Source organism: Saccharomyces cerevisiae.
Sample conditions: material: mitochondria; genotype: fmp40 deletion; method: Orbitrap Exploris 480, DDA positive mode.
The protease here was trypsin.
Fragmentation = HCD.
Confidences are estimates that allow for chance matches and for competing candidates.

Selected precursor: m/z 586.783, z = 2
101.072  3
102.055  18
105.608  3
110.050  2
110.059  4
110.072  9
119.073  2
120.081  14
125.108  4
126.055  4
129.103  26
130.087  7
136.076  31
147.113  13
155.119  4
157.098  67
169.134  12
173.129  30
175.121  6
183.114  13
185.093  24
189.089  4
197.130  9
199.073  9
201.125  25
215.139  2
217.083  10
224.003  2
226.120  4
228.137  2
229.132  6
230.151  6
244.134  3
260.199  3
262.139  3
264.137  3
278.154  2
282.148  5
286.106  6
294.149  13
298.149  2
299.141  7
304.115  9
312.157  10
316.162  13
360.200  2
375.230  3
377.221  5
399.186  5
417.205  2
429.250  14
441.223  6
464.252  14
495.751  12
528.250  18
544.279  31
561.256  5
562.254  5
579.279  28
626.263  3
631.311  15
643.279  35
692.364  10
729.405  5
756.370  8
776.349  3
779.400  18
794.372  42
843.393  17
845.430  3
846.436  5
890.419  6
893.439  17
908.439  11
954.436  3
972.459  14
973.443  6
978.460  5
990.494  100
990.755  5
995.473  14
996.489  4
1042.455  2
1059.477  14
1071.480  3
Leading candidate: LSESLN[Deamidated]SFM[Oxidation]K (confidence 99%)
Chemical formula: C50H81N11O19S
Explained intensity: 43%
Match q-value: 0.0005
Protein match: Pyruvate dehydrogenase complex protein X component, mitochondrial (PDX1, P16451)
Taxon: Saccharomyces cerevisiae
Order not shown by the fragments: none
Annotated peaks: 147.11 -> y1; 294.15 -> y2; 441.22 -> y3; 528.25 -> y4; 643.28 -> y5; 756.37 -> y6; 843.39 -> y7; 972.46 -> y8; 1059.48 -> y9; 201.13 -> b2; 417.21 -> b4; 129.10 -> y1-18; 130.09 -> y1-17; 230.15 -> y2-64; 377.22 -> y3-64; 464.25 -> y4-64; 579.28 -> y5-64; 626.26 -> y5-17; 692.36 -> y6-64; 779.40 -> y7-64; 908.44 -> y8-64; 954.44 -> y8-18; 995.47 -> y9-64; 1042.46 -> y9-17; 183.11 -> b2-18; 312.16 -> b3-18; 399.19 -> b4-18; 173.13 -> a2; 286.11 -> int(SES-18); 304.12 -> int(SES); 102.06 -> imm(E); 120.08 -> imm(F)